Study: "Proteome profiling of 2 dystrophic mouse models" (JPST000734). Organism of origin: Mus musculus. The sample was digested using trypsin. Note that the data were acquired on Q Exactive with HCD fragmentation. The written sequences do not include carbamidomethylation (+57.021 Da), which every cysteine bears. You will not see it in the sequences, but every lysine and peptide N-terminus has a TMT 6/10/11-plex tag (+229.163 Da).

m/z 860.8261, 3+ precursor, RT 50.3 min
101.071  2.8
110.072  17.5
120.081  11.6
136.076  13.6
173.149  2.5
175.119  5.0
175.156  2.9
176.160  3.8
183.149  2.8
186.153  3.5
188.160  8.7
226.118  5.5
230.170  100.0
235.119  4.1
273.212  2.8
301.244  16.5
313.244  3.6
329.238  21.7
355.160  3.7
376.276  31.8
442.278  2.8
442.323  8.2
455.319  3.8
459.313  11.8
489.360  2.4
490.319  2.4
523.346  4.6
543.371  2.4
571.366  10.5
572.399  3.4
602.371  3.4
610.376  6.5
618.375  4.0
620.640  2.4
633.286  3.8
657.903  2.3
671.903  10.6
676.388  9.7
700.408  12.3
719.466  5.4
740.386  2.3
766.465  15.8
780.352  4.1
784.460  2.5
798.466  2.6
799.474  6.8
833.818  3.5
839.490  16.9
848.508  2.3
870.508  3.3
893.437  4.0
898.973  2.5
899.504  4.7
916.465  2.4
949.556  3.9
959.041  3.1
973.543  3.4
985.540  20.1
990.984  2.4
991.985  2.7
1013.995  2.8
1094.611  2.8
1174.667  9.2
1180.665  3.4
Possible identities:
1) VLEEVADKPQTEFLM(+15.99)K, probability 98%
Modifications: oxidation on M15
Chemical formula: C108[13C]12H197N22[15N]3O34S
Precursor error: +2.9 ppm
Share of listed intensity explained: 67%
Cleavages seen: 11 of 15
From protein: Tripartite motif-containing protein 72 (Trim72, Q1XH17)
Residues: 225-240
Measured neutral mass: 2579.456 Da
Interpreted peaks:
230.17 → intact tag
376.28 → y1
329.24 → b1
985.54 → b7
839.49 → parent-CH4SO³⁺
301.24 → a1
766.47 → y9-CH4SO²⁺
700.41 → b4
459.31 → y2-CH4SO
120.08 → Imm-F
671.90 → b8²⁺
571.37 → b3
1174.67 → y8-CH4SO
442.32 → b2
799.47 → b5
719.47 → y4-CH4SO
899.50 → b12²⁺
949.56 → y6-CH4SO
572.40 → y3-CH4SO
870.51 → b6
101.07 → Imm-Q
798.47 → y9²⁺
784.46 → b10²⁺
543.37 → a3
848.51 → y5-CH4SO